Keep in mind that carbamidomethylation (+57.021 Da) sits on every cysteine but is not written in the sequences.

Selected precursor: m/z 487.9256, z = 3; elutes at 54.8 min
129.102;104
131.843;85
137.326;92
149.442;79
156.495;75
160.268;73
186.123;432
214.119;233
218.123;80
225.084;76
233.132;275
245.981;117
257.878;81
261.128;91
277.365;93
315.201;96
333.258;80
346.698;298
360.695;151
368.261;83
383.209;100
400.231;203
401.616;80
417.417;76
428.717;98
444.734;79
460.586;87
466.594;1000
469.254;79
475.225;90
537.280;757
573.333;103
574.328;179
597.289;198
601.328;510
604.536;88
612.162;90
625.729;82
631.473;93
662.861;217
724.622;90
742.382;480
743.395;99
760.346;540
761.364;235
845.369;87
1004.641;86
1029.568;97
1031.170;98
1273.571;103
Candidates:
  M(+15.99)LKPPHGDGLPQR: 0.65
Precursor neutral mass: 1460.755 Da
Assigned peaks:
466.594  p-CH4SO^3
537.280  y10^2
601.328  y11^2
742.382  y7
233.132  a2
400.231  y3
360.695  b6^2
383.209  y3-NH3
261.128  b2
475.225  b9^2
469.254  b4-NH3

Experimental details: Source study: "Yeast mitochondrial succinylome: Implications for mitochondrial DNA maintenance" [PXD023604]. This sample is of Saccharomyces cerevisiae origin. Conditions of this sample: material: mitochondria (mitoplasts); genotype: wild type; extract: anti-succinyllysine enrichment. Digestion enzyme: trypsin. Acquisition details: instrument LTQ Orbitrap Elite, fragmentation HCD.